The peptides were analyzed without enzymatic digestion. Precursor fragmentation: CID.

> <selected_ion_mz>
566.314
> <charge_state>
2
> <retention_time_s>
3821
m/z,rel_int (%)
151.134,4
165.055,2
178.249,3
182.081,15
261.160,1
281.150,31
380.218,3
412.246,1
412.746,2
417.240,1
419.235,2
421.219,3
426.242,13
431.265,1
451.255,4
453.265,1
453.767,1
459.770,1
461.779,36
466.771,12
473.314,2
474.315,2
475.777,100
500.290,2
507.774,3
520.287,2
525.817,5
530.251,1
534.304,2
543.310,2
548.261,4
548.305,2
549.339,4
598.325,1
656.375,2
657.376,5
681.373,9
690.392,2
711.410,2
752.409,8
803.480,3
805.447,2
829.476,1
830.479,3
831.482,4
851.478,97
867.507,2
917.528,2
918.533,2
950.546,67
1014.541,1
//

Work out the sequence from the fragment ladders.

With a charge of 2+, the precursor at m/z 566.314 amounts to 1130.613 Da as a neutral molecule.

y ladder from the C-terminus, baseline water + proton = 19.018:
y1 182.081: +163.063 = Y
y2 281.150: +99.069 = V
y3 380.218: +99.068 = V
y4 451.255: +71.037 = A
y5 598.325: +147.070 = F
y6 711.410: +113.085 = L/I
y7 867.507: +156.097 = R
Mass difference, last y ion to MH+: 264.11 = a gap that may be T + Y (this step gives no order)

b series read N-terminus first; origin at a proton (1.007):
b(n) 421.219: +420.212 = a gap, left open
b(n) 534.304: +113.085 = L/I
b(n) 681.373: +147.069 = F
b(n) 752.409: +71.036 = A
b(n) 851.478: +99.069 = V
b(n) 950.546: +99.068 = V
End of the b ladder to MH+ - H2O: 163.06 = Y

Sequence with mass gaps: <gap 264.11>RLFAVVY. L is written for L/I.

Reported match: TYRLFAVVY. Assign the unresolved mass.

TY accounts for the 264.11 gap (calc. 264.111).
Total: 1130.612 Da calculated, 1130.613 Da from the precursor.

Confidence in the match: confident
Matched peaks:
y(1)	182.08
int(LF)	261.16
y(2)	281.15
y(3)	380.22
b(7)-H2O 2+	417.24
b(3)	421.22
b(7) 2+	426.24
int(LFAV)	431.27
y(4)	451.26
b(8)-H2O 2+	466.77
b(8) 2+	475.78
b(4)	534.30
y(5)	598.33
b(5)	681.37
y(6)	711.41
b(6)	752.41
b(7)	851.48
y(7)	867.51
b(8)	950.55